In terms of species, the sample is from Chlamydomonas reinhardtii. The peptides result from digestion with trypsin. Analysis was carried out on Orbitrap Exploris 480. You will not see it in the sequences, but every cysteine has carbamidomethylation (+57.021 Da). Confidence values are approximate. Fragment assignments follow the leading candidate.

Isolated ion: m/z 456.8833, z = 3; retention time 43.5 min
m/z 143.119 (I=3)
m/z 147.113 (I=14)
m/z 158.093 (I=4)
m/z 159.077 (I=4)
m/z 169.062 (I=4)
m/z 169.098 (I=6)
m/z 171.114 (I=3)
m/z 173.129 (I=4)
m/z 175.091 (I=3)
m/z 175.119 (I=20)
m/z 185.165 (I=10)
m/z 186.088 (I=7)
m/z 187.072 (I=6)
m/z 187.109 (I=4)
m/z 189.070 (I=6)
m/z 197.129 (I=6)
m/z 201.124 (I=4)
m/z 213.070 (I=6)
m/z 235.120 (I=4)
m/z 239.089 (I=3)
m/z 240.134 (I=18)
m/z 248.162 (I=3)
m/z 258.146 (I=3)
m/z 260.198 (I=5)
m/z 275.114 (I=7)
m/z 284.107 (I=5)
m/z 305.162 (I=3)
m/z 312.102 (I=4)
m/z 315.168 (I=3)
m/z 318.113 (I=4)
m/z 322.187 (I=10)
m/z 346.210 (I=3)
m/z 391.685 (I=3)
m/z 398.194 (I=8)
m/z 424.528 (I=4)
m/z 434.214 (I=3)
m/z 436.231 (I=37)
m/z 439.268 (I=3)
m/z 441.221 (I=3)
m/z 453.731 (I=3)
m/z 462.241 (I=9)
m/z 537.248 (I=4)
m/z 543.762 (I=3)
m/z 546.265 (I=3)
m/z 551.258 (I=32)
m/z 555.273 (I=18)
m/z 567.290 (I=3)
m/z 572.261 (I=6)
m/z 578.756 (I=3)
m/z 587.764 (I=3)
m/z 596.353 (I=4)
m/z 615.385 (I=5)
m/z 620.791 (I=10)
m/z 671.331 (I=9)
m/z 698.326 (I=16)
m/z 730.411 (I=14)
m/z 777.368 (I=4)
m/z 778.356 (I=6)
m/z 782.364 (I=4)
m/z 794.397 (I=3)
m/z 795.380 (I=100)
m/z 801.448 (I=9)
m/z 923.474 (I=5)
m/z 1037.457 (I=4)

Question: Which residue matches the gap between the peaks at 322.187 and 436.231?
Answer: That is a gap of 114.044, so it matches asparagine (N) (residue mass 114.043).

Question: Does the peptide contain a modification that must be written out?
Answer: Yes. To be listed: deamidation on N9.

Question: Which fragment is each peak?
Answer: 158.093 y1-NH3 | 159.077 int. GE-CO | 169.062 int. GE-H2O | 175.119 y1 | 187.072 int. GE | 189.070 int. MG | 240.134 int. EK-H2O | 258.146 int. EK | 305.162 y2-NH3 | 315.168 int. GEK | 318.113 int. MGE | 322.187 y2 | 398.194 y6^2+ | 436.231 y3 | 453.731 y7-NH3^2+ | 462.241 y7^2+ | 546.265 y9-H2O^2+ | 551.258 y4 | 555.273 y9^2+ | 620.791 y10^2+ | 698.326 y5 | 778.356 y6-NH3 | 795.380 y6 | 923.474 y7

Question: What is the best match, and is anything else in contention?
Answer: GAMGEKPFN(+0.98)NFR - high

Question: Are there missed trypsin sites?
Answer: It has none.

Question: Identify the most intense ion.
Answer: Ion: y6. m/z: 795.380. Corresponds to the last 6 residues (PFNNFR), charge 1+.

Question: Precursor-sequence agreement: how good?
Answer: Computed m/z 456.8837, giving -0.8 ppm error.